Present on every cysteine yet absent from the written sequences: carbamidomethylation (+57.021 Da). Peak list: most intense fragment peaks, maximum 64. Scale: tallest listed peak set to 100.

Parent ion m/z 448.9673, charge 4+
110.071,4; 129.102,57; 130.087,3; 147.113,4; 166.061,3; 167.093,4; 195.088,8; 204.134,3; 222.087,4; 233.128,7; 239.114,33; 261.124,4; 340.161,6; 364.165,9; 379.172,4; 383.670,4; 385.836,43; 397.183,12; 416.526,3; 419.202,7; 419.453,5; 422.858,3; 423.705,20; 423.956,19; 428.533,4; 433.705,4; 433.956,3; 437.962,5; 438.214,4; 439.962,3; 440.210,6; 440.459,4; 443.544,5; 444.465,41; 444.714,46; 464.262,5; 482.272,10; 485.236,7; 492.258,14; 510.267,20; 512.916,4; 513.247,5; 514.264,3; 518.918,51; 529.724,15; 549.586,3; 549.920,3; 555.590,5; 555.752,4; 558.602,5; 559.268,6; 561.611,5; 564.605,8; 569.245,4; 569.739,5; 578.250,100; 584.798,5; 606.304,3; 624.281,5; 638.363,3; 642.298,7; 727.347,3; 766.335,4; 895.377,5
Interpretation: THTGIKPYECNKCGK 99%
Mods: only the fixed ones; Formula: C75H121N23O24S2; Intensity explained: 83%; Cleavages seen: 14 of 14; Neutral mass: 1791.840 Da
Marked peaks:
110.071,4 "imm(H)"; 129.102,57 "y1-H2O+"; 130.087,3 "y1-NH3+"; 147.113,4 "y1+"; 166.061,3 "?"; 167.093,4 "?"; 195.088,8 "?"; 204.134,3 "y2+"; 222.087,4 "?"; 233.128,7 "internal PY-CO"; 239.114,33 "b2+"; 261.124,4 "internal PY"; 340.161,6 "b3+"; 364.165,9 "y3+"; 379.172,4 "b4-H2O+"; 383.670,4 "y6++"; 385.836,43 "y9+++"; 397.183,12 "b4+"; 416.526,3 "?"; 419.202,7 "?"; 419.453,5 "?"; 422.858,3 "?"; 423.705,20 "y14++++"; 423.956,19 "y14++++ iso1"; 428.533,4 "y10+++"; 433.705,4 "?"; 433.956,3 "?"; 437.962,5 "?"; 438.214,4 "?"; 439.962,3 "?"; 440.210,6 "?"; 440.459,4 "?"; 443.544,5 "?"; 444.465,41 "prec-H2O++++"; 444.714,46 "prec-NH3++++"; 464.262,5 "?"; 482.272,10 "a5+"; 485.236,7 "y12+++"; 492.258,14 "y4+"; 510.267,20 "b5+"; 512.916,4 "?"; 513.247,5 "?"; 514.264,3 "b9++"; 518.918,51 "y13+++"; 529.724,15 "y8++"; 549.586,3 "b14+++"; 549.920,3 "b14+++ iso1"; 555.590,5 "?"; 555.752,4 "?"; 558.602,5 "?"; 559.268,6 "?"; 561.611,5 "?"; 564.605,8 "y14+++"; 569.245,4 "y9-H2O++"; 569.739,5 "y9-NH3++"; 578.250,100 "y9++"; 584.798,5 "?"; 606.304,3 "y5+"; 624.281,5 "?"; 638.363,3 "b6+"; 642.298,7 "y10++"; 727.347,3 "y12++"; 766.335,4 "y6+"; 895.377,5 "y7+"

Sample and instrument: Sample conditions: run type: standard. The peptide ions were fragmented by HCD. Origin: chemical peptide synthesis.